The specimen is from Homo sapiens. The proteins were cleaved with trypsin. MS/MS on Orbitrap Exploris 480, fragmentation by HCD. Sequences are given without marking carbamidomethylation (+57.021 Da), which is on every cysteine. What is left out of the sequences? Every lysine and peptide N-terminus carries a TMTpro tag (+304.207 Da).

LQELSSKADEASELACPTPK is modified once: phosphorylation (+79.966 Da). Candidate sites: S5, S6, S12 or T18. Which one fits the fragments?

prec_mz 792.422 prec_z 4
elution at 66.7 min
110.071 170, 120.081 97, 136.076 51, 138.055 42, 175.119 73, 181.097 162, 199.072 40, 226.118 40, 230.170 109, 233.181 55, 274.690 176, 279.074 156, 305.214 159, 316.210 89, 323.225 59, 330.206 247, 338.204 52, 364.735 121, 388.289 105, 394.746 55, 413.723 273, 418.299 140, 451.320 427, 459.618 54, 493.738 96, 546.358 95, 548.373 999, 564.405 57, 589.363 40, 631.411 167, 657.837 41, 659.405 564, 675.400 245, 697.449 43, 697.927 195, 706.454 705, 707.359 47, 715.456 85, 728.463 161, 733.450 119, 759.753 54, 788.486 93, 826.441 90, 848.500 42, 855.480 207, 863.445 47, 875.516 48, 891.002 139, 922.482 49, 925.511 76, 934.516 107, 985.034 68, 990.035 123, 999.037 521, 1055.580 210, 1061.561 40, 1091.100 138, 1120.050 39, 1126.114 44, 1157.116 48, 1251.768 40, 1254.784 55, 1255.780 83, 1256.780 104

Modification at T18 explains y4++ at 413.723, b13++ at 999.037 and b14++ at 1055.580; modification at S12 does not. Localization to T18 is in line with y4++ at 413.723, b13++ at 999.037 and b14++ at 1055.580; localization to S6 is not. The fragment evidence, y4++ at 413.723, b13++ at 999.037 and b14++ at 1055.580, agrees with T18 but not with S5. T18 is the site: LQELSSKADEASELACPT(+79.97)PK.

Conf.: 99%
Assignments: y2++ at 274.69; int. PT(+79.97) at 279.07; cleaved tag at 305.21; y3-H3PO4++ at 316.21; y4-H3PO4++ at 364.74; y4++ at 413.72; b1 at 418.30; y1 at 451.32; y5++ at 493.74; b2 at 546.36; y2 at 548.37; y3-H3PO4 at 631.41; b3 at 675.40; b7++ at 697.93; y4-H3PO4 at 728.46; b8++ at 733.45; b4 at 788.49; y4 at 826.44; b10++ at 855.48; b5 at 875.52; b11++ at 891.00; b12-H2O++ at 925.51; b12++ at 934.52; b13-H2O++ at 990.04; b13++ at 999.04; b14++ at 1055.58; b15++ at 1091.10